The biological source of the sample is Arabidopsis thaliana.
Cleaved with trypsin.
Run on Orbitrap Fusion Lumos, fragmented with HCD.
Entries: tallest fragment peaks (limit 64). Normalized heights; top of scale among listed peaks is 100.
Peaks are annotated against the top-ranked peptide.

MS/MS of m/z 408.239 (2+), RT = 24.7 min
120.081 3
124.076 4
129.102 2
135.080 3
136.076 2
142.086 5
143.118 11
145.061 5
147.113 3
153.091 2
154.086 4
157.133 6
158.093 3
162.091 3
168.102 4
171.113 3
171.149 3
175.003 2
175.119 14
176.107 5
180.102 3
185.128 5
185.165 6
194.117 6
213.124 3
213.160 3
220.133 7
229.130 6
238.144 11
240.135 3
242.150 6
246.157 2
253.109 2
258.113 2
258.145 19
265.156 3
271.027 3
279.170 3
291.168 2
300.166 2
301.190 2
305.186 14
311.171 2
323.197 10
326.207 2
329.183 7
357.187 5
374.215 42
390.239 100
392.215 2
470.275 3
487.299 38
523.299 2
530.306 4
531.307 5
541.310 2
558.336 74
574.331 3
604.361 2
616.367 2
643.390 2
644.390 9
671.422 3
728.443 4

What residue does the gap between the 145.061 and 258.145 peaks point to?
A residue mass of 113.084, that of leucine or isoleucine (L/I), matches the observed gap of 113.084.

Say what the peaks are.
558.34 y6, 374.22 y4, 487.30 y5, 258.15 b3, 175.12 y1, 143.12 GI-28 internal, 329.18 b4, 229.13 y2-17, 242.15 GIA internal, 157.13 IA-28 internal, 185.13 IA internal, 357.19 y4-17, 145.06 b2, 728.44 y8, 171.11 GI internal, 470.28 y5-17, 671.42 y7, 158.09 y1-17, 240.14 b3-18, 246.16 y2, 541.31 y6-17, 311.17 b4-18, 300.17 y3-17

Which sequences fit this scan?
SGIALGAAR
Estimated confidence: 99%